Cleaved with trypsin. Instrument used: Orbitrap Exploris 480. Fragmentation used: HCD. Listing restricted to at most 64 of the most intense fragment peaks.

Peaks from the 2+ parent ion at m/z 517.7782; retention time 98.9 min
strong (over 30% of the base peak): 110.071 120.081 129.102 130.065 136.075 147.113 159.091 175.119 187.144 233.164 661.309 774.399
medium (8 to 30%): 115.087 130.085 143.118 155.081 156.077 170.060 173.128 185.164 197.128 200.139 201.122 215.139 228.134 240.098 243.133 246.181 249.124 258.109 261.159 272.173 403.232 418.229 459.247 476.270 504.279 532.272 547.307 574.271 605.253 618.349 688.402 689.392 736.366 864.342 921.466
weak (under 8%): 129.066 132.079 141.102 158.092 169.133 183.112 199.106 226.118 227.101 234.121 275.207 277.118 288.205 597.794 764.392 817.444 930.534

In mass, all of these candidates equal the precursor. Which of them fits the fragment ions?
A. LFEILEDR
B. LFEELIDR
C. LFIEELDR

Answer: C, LFIEELDR. Series b and y, matched ions: 5 for A, 5 for B and 7 for C.

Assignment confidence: 99%
Labelled peaks: imm(F) at 120.081, y6 at 774.399, y1 at 175.119, a2 at 233.164, y5 at 661.309, y4 at 532.272, y7 at 921.466, b2 at 261.159, y3 at 403.232, y1-NH3 at 158.092